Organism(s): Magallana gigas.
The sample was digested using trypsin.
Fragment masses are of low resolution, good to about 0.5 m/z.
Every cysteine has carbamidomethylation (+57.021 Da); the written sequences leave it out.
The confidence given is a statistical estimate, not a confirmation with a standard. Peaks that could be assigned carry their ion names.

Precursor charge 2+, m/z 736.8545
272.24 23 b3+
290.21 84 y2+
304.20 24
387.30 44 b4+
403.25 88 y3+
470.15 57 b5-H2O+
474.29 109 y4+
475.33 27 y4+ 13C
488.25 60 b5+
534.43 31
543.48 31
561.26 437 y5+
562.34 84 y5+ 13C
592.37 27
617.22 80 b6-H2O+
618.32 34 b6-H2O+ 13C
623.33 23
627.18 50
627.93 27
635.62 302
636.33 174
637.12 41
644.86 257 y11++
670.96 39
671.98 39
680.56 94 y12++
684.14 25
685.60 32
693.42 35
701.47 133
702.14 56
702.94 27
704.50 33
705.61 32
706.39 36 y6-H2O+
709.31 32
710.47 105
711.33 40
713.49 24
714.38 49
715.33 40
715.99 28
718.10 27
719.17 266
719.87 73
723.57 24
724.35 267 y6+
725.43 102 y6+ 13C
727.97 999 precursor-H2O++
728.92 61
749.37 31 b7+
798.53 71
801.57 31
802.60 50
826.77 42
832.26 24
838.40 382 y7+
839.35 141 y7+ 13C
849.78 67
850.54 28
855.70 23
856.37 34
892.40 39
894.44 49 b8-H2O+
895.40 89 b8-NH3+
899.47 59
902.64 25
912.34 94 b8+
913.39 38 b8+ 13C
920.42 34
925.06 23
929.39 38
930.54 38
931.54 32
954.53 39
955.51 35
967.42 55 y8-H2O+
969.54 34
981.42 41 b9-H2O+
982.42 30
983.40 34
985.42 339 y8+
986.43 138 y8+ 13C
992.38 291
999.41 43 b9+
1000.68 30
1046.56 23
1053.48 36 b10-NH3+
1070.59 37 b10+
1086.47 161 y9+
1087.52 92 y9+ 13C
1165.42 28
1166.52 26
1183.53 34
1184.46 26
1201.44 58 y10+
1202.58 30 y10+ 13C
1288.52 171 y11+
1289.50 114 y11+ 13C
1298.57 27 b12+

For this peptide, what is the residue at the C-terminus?
That is arginine (R).

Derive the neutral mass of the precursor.
Neutral mass: 1471.694 Da; formula: (m/z − 1.00728) × 2.

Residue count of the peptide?
The peptide is 13 residues long.

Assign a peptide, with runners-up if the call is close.
LASDTFNYSAIDR (confidence 99%)

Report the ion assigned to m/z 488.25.
The ion at m/z 488.25 is b5+, corresponding to the first 5 residues (LASDT), charge 1+.

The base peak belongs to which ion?
You are looking at precursor-H2O++ at m/z 727.97, which corresponds to the whole peptide after loss of water.

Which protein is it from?
Phosphatidylinositol 4-kinase type 2 (CGI_10009014, K1PPV5), residues 292 to 304; it is shared, with other genes numbering 3.

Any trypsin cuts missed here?
Zero.